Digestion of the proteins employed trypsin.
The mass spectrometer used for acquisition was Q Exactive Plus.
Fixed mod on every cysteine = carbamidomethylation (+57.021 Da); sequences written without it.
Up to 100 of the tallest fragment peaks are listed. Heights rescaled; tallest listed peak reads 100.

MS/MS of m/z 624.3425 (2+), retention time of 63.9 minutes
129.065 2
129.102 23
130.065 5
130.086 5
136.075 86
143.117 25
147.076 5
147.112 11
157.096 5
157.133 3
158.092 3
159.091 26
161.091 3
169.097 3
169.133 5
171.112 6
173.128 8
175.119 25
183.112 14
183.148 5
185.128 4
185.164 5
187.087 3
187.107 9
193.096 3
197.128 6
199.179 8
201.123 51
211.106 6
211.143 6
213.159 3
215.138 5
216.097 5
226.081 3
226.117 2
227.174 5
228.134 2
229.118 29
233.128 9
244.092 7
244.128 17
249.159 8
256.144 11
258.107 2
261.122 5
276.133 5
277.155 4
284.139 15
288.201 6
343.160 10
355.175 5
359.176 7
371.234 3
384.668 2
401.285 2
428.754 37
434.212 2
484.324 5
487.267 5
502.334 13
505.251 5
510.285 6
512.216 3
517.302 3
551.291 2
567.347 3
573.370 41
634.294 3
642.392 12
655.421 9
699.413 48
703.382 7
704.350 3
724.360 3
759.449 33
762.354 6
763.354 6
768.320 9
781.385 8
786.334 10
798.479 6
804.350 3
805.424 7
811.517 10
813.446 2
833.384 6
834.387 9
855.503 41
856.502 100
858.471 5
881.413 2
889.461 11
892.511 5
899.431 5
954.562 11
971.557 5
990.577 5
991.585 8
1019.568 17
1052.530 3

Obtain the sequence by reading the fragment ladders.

The precursor has m/z 624.3425 and charge 2+, which gives a neutral mass of 1246.670 Da.

Reading from the C-terminal end, the y series starts at water plus a proton (19.018):
y1 175.119: +156.101 = R
y2 288.201: +113.082 = L/I
y3 401.285: +113.084 = L/I
y4 502.334: +101.049 = T
y5 573.370: +71.036 = A
y6 759.449: +186.079 = W
y7 856.502: +97.053 = P
y8 1019.568: +163.066 = Y
Interval from the last y ion to the full peptide (MH+): 228.11 = tentatively D + L/I, or E + V, or M + P, order unknown

What the steps support is [228.11]YPWATLLR; they leave the rest open. L is written for L/I.

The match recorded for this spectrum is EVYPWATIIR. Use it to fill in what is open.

- EV: calculated 228.111, observed 228.11
The whole peptide comes to 1246.671 Da, against 1246.670 measured.

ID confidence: 0.99
Peak identities:
mz,ion
175.12,y1
288.20,y2
401.29,y3
502.33,y4
573.37,y5
759.45,y6
856.50,y7
428.75,y7^2+
1019.57,y8
510.29,y8^2+
229.12,b2
158.09,y1-17
484.32,y4-18
211.11,b2-18
201.12,a2
197.13,internal-TI-18
199.18,internal-II-28
215.14,internal-TI
227.17,internal-II
233.13,internal-YP-28
256.14,internal-PW-28
261.12,internal-YP
284.14,internal-PW
355.18,internal-PWA
136.08,imm(Y)
159.09,imm(W)